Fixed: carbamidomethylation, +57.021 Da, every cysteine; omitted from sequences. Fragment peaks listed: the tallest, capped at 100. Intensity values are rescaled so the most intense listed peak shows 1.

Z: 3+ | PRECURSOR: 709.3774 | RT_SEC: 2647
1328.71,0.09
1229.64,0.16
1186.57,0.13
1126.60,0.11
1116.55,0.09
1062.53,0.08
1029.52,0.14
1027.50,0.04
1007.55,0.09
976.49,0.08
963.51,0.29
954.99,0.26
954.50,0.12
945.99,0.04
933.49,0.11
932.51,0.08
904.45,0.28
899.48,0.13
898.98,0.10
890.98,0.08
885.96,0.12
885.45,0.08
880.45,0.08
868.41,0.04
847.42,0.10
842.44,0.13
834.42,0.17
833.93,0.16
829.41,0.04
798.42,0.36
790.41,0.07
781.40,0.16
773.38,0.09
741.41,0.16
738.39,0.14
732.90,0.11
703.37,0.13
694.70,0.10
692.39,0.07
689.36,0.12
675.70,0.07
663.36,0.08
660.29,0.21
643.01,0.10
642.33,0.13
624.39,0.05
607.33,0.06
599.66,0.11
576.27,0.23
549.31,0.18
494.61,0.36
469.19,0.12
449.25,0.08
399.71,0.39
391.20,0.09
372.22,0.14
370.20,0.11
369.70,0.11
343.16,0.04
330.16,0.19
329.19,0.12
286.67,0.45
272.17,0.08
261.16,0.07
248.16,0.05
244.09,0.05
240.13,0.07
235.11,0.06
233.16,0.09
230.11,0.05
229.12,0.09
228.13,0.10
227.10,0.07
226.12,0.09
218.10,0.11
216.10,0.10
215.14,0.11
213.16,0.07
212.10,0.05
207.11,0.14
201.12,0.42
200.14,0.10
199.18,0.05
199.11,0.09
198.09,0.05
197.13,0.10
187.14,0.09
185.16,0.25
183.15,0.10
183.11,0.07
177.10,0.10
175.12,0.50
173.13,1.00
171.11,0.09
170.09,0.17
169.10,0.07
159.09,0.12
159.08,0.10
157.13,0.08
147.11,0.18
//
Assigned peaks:
- y_1, 175.12
- y_3, 329.19
- y_5++, 286.67
- y_7, 798.42
- y_7++, 399.71
- y_8++, 449.25
- y_10++, 549.31
- y_13++, 741.41
- y_15++, 842.44
- y_16++, 898.98
- y_16+++, 599.66
- y_17++, 963.51
- y_18+++, 675.70
- b_2, 201.12
- b_3, 330.16
- b_9, 1029.52
- b_10, 1116.55
- b_11, 1229.64
- b_12, 1328.71
- y_7-NH3, 781.40
- y_7-NH3++, 391.20
- y_13-NH3++, 732.90
- y_14-NH3++, 790.41
- y_15-NH3++, 833.93
- y_17-H2O++, 954.50
- y_17-NH3++, 954.99
- b_2-H2O, 183.11
- a_2, 173.13
- prec-H2O+++, 703.37
- internal-LV-CO, 185.16
- internal-VP, 197.13
- internal-PE-CO, 199.11
- internal-LV, 213.16
- internal-PE, 227.10
- internal-VE, 229.12
- y_16++ isotope, 899.48
Peptide candidates:
1) TVEISDLRDSLVPESRPGR: 0.99
Mods: none; Chemical formula: C89H152N28O32; Bonds covered: 12 of 18; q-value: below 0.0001; Protein: AAA+ ATPase domain-containing protein (PTTT1_LOCUS54, A0A8J9WY71); Residues: 25-43; Organism: Phaeodactylum tricornutum; Observed mass: 2125.110 Da; Order not shown by the fragments: S5-D6, L7-D9, P13-E14, S15-R16, P17-G18
Probable co-eluting peptide: AYGGVGDASVVSSAGGTLGENTR, 3+, precursor 709.01. Ions: b_2 235.11, y_5 576.27, y_6 689.36, y_8 847.42, y_9 904.45

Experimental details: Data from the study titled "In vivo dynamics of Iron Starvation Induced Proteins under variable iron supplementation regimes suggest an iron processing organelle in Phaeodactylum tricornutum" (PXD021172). The sample comes from Phaeodactylum tricornutum. Experimental condition: material: cells. Proteins were proteolysed with trypsin. Acquired on Q Exactive Plus.